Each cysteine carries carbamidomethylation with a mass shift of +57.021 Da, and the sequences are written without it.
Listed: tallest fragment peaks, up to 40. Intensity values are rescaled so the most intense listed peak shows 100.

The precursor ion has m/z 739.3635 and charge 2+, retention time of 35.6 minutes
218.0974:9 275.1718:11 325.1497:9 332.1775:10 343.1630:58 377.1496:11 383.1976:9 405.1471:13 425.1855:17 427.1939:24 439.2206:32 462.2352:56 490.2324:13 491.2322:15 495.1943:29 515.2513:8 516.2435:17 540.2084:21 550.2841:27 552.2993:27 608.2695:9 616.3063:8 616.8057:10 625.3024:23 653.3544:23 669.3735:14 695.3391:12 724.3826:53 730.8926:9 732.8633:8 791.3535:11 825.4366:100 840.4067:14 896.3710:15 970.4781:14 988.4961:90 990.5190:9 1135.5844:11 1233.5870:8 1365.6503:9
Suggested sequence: IDNFYTATIYEK
Conf.: very strong
Also possible: -
Share of listed intensity explained: 66%; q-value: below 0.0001; Source protein: Aminopeptidase N (pepN, P37893); Position in protein: 374-385; Neutral mass: 1476.712 Da
Fragment matches:
b(3)-H2O: 325.1497
b(3): 343.1630
int(DNF): 377.1496
int(NFY): 425.1855
y(3): 439.2206
a(4): 462.2352
b(4): 490.2324
int(DNFY): 540.2084
y(4): 552.2993
y(10)-H2O^2+: 616.3063
y(10)-NH3^2+: 616.8057
y(10)^2+: 625.3024
y(5): 653.3544
y(6): 724.3826
y(7): 825.4366
y(8)-H2O: 970.4781
y(8): 988.4961
y(9): 1135.5844

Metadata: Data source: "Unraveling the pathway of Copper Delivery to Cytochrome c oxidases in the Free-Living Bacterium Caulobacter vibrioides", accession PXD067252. Organism: Caulobacter vibrioides NA1000. Sample conditions: strain: NA1000; material: whole cells. Proteolytic enzyme: trypsin. Tandem mass spectra were obtained on timsTOF Pro.